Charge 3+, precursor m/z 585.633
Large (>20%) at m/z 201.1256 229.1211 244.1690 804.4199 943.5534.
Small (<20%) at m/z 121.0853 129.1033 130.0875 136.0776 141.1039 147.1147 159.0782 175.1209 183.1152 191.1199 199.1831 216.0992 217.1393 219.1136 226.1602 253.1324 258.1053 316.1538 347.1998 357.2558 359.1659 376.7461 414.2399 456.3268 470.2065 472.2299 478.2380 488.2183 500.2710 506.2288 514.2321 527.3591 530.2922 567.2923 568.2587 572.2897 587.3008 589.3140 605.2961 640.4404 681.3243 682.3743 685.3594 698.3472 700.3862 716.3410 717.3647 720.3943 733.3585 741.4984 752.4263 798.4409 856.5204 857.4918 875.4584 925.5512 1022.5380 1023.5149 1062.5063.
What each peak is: 147.1147 [y1 +K], 347.1998 [y3 +AE], 589.3140 [y5 +EI], 804.4199 [y7 +SQ], 875.4584 [y8 +A], 1022.5380 [y9 +F], 159.0782 [b2 +TG], 359.1659 [b4 +EA], 506.2288 [b5 +F], 605.2961 [b6 +V], 733.3585 [b7 +Q], 129.1033 [y1-H2O], 130.0875 [y1-NH3], 572.2897 [y5-NH3], 567.2923 [y10-NH3²⁺], 488.2183 [b5-H2O], 716.3410 [b7-NH3], 478.2380 [a5]
Possible sequences:
1) TGEAFVQFASQEIAEK [50%]
2) TGEAFVQFASQELAEK [50%]
The I/L forms fit the peaks equally well.
Measured neutral mass: 1753.877 Da

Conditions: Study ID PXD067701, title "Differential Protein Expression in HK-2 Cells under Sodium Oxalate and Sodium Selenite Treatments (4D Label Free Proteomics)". This sample is of Homo sapiens origin. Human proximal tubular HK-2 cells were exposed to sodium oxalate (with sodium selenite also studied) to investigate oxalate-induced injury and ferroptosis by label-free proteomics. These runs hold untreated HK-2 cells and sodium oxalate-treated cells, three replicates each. Experimental condition: strain: HK-2; material: cells; treatment: sodium oxalate. The digest was prepared with trypsin. Which instrument and fragmentation? Q Exactive and HCD.